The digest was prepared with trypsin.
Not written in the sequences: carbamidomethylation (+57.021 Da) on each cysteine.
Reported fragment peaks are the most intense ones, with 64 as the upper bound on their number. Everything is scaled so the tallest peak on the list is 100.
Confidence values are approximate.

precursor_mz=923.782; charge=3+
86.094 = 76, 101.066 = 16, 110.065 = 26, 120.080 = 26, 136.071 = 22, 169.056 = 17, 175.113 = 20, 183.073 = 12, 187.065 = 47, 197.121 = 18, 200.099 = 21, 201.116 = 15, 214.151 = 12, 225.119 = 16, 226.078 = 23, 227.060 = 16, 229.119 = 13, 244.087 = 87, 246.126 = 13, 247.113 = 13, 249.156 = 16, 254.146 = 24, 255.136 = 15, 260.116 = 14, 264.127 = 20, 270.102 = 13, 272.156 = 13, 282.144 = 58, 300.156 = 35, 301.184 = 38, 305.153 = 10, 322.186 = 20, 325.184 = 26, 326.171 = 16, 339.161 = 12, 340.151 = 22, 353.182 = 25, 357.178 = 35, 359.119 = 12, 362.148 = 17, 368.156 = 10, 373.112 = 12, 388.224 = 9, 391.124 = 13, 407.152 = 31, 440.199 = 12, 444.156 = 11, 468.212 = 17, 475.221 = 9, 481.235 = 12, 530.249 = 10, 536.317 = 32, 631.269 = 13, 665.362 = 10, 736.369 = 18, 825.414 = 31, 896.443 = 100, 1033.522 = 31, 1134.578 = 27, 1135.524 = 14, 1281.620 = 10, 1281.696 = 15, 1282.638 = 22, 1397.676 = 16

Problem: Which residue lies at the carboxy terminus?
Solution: It is arginine (R).

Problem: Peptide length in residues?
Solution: It has 23 residues.

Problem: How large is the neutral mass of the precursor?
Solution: The calculation (m/z − 1.00728) × 3 returns 2768.324 Da.

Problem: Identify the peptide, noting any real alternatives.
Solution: EGLAQLDQYINENFTHACETIFR
Probability: 0.99

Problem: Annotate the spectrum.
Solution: 86.094 immonium L/I, 120.080 immonium F, 169.056 b2-H2O, 175.113 y1, 187.065 b2, 229.119 int LD, 272.156 a3, 282.144 b3-H2O, 300.156 b3, 305.153 y2-NH3, 322.186 y2, 353.182 b4-H2O, 357.178 int QLD, 391.124 int CET, 407.152 int DQY, 440.199 y7-NH3²⁺, 481.235 b5-H2O, 536.317 y4, 665.362 y5, 825.414 y6, 896.443 y7, 1033.522 y8, 1134.578 y9, 1281.620 y10

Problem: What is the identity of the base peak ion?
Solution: m/z 896.443, ion y7, the last 7 residues (ACETIFR), charge 1+.

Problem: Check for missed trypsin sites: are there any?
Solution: None present.

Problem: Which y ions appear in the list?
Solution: y1, y2, y4, y5, y6, y7, y8, y9 and y10.

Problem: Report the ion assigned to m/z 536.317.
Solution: Identity of m/z 536.317: y4 - the last 4 residues (TIFR), charge 1+.